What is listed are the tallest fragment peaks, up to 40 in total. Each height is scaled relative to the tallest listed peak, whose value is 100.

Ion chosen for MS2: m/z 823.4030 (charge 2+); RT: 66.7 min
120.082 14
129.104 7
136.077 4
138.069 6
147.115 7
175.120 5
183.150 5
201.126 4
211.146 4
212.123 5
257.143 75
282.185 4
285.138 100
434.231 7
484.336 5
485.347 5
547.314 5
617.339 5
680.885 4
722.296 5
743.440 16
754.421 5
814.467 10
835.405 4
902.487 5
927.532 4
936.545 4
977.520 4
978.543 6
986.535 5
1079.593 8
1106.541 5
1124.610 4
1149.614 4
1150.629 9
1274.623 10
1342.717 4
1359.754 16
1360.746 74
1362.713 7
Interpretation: AWNPAGTLLASC[Carbamidomethyl]GGDR (prob. 50%); alternatively something else (prob. 50%)
Observed mass: 1644.791 Da
Explained peaks: 175.120 is y1; 722.296 is y7; 1106.541 is y11; 1274.623 is y13; 977.520 is b10-H2O

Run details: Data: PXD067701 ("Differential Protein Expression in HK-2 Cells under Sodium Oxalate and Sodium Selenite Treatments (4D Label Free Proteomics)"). The sample was obtained from Homo sapiens. Recorded for this sample: strain: HK-2; material: cells; treatment: sodium oxalate. Enzymatic digestion was performed using trypsin. Spectra from Q Exactive, fragmentation method HCD.